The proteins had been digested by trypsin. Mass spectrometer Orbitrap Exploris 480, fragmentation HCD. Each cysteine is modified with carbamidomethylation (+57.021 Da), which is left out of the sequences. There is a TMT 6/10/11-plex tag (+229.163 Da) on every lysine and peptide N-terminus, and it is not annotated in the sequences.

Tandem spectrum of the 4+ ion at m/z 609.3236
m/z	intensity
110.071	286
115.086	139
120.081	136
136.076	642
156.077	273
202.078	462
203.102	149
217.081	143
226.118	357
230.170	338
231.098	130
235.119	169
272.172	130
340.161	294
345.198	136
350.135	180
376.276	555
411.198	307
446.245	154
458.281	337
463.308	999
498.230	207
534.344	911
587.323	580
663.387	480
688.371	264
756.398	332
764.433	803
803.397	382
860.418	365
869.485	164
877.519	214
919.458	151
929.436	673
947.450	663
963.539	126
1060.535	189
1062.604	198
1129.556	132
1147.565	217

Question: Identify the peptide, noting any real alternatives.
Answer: DIETDGSISPQNALTEASK, 99%

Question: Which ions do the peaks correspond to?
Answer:
463.308: y_2+
534.344: y_3+
764.433: y_5+
929.436: b_7-H2O+
947.450: b_7+
587.323: b_3+
376.276: y_1+
663.387: y_4+
803.397: b_5+
860.418: b_6+
226.118: internal-PQ
230.170: tag ion
458.281: b_2+
411.198: internal-PQNA
340.161: internal-PQN
688.371: b_4+
1147.565: b_9+
877.519: y_6+
1062.604: y_8+
1060.535: b_8+
919.458: a_7+
203.102: internal-ET-CO
217.081: internal-TD
345.198: b_1+
1129.556: b_9-H2O+
231.098: internal-ET

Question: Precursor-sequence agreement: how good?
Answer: Expected m/z 609.3233; deviation +0.5 ppm.

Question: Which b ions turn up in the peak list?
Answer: b1, b2, b3, b4, b5, b6, b7, b8 and b9.